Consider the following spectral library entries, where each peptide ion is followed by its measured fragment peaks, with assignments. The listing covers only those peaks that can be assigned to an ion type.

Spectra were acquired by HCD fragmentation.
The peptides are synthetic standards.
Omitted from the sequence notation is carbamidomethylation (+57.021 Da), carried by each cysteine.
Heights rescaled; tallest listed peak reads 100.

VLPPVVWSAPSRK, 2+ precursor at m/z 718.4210
* 129.102(23%) y1-H2O
* 147.112(5%) y1
* 185.164(6%) a2
* 213.158(3%) b2
* 294.180(4%) PPV internal
* 393.250(4%) PPVV internal
* 563.819(7%) y10++
* 612.348(100%) y11++
* 645.366(5%) y6
* 831.448(9%) y7
* 930.512(3%) y8
* 1029.586(3%) y9
* 1126.620(7%) y10
* 1223.686(6%) y11
Posterior probability: 0.99

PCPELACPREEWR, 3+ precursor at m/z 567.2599
* 230.096(11%) a2
* 258.090(21%) b2
* 361.197(4%) y2
* 481.567(3%) y11+++
* 534.909(6%) y12+++
* 552.256(2%) y8++
* 608.798(3%) y9++
* 673.319(2%) y10++
* 713.334(2%) y11-NH3++
* 721.845(100%) y11++
* 801.859(7%) y12++
Posterior probability: 0.99